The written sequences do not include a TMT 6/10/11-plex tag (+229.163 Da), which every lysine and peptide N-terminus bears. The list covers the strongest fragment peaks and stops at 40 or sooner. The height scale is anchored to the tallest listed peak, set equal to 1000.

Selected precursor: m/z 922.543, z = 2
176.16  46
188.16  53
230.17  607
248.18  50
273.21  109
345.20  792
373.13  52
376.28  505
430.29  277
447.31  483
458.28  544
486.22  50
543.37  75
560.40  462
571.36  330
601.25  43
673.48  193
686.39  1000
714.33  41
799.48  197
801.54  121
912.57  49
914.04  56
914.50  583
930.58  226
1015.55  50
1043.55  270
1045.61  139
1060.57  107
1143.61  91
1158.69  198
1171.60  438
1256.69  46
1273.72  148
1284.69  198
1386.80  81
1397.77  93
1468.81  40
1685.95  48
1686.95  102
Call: DIIDLDEQILAK
Chance of being right: 0.99
Modified residues: only the fixed ones
Share of listed intensity explained: 93%
Cleavages seen: 11 of 11
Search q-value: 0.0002
Neutral mass: 1843.071 Da
Stretches of unproven order: none
Peak labels: 230.17 tag ion, 345.20 b(1)+, 373.13 int. DEQ, 376.28 y(1)+, 430.29 a(2)+, 447.31 y(2)+, 458.28 b(2)+, 486.22 int. LDEQ, 543.37 a(3)+, 560.40 y(3)+, 571.36 b(3)+, 673.48 y(4)+, 686.39 b(4)+, 799.48 b(5)+, 801.54 y(5)+, 912.57 y(6)-H2O+, 914.04 precursor-NH3++, 914.50 b(6)+, 930.58 y(6)+, 1015.55 a(7)+, 1043.55 b(7)+, 1045.61 y(7)+, 1143.61 a(8)+, 1158.69 y(8)+, 1171.60 b(8)+, 1256.69 y(9)-NH3+, 1273.72 y(9)+, 1284.69 b(9)+, 1386.80 y(10)+, 1397.77 b(10)+, 1468.81 b(11)+

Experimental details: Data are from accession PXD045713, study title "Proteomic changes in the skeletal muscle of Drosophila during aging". The biological material was derived from Drosophila melanogaster. Conditions of this sample: run type: fraction series; strain: w1118; material: thorax (skeletal muscle), male; mixed conditions: age 1 week and 8 weeks; fraction: 12. The proteins were cleaved with trypsin. Spectra were acquired by HCD fragmentation; the instrument was Orbitrap Fusion.